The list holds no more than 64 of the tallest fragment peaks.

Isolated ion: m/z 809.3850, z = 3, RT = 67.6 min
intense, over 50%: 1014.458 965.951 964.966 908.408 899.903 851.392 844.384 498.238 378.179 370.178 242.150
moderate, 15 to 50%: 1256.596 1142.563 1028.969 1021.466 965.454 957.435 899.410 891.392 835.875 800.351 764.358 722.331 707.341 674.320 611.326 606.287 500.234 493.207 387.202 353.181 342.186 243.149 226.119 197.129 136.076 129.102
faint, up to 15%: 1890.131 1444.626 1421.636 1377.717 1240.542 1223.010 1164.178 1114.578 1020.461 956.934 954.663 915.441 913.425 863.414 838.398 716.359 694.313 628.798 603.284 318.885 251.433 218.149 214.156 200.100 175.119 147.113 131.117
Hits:
1. C[Pyro-carbamidomethyl]LLQIQASSGENKYSGTLDC[Carbamidomethyl]AK (medium, 70%)
Peaks accounted for:
370.178	b3
242.150	int(LQ)
844.384	y16^2
498.238	b4
851.392	y8
899.903	y17-NH3^2
964.966	y18^2
378.179	y3
908.408	y17^2
1014.458	y9
129.102	y1-H2O
899.410	y17-H2O^2
764.358	y7
1256.596	y11
493.207	y4
342.186	a3
611.326	b5
707.341	y6
136.076	imm. Y
1028.969	y19^2
606.287	y5
800.351	y15-NH3^2
835.875	y16-NH3^2
1142.563	y10
214.156	int(LQ-CO)
628.798	y11^2
1020.461	y19-NH3^2
147.113	y1
218.149	y2

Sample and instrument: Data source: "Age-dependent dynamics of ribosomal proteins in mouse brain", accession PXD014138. The origin of the sample is Mus musculus. The study examines how ribosomal protein composition changes with age in mouse brain tissues (cerebellum, hippocampus, cortex) compared with liver. Monosomes and polysomes were isolated at juvenile, young adult and mature adult ages and their proteins quantified by LC-MS/MS. Only one run is present, which appears to be a spectral library acquisition. Conditions of this sample: strain: CD-1 IGS. Digestion was done with trypsin. Measurements were performed with Orbitrap Fusion as the instrument.